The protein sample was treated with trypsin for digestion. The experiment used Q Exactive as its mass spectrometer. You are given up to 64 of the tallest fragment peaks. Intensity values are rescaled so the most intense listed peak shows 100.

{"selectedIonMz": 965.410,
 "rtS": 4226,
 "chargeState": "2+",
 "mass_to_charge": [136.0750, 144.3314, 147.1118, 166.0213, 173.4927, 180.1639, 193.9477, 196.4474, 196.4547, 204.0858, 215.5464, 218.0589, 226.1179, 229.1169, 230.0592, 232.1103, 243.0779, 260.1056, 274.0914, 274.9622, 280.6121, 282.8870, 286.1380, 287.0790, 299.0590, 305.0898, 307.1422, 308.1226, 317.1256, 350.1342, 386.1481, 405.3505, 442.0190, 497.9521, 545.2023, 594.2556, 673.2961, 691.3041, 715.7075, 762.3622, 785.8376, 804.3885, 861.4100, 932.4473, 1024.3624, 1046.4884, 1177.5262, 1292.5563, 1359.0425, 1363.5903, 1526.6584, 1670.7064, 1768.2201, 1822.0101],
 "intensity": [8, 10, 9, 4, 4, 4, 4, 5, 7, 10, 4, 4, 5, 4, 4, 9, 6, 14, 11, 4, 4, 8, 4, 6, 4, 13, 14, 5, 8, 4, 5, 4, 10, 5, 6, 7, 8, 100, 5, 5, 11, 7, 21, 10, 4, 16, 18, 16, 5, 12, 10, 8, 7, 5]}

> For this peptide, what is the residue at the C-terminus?
Lysine, symbol K.

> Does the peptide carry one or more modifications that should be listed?
Yes. Modification list: carbamidomethylation on C2 and carbamidomethylation on C17.

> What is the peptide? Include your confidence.
VC[Carbamidomethyl]GSYADMNAGLPSEAC[Carbamidomethyl]K (0.99)

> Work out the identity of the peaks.
136.08 [imm. Y] | 147.11 [y(1)] | 218.06 [internal C[Carbamidomethyl]G] | 232.11 [a(2)] | 260.11 [b(2)] | 287.08 [internal C[Carbamidomethyl]GS-H2O] | 305.09 [internal C[Carbamidomethyl]GS] | 307.14 [y(2)] | 308.12 [internal GSY] | 317.13 [b(3)] | 350.13 [internal YAD] | 386.15 [b(4)-H2O] | 545.20 [internal PSEAC[Carbamidomethyl]] | 594.26 [y(5)] | 673.30 [y(6)-H2O] | 691.30 [y(6)] | 804.39 [y(7)] | 861.41 [y(8)] | 932.45 [y(9)] | 1046.49 [y(10)] | 1177.53 [y(11)] | 1292.56 [y(12)] | 1363.59 [y(13)] | 1526.66 [y(14)] | 1670.71 [y(16)]

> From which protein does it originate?
Calpain-1 catalytic subunit-like (LOC115594561, A0A671TZG3), residues 194 to 211.

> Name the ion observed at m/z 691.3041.
That's y(6) at m/z 691.3041, in other words the last 6 residues (PSEACK), charge 1+.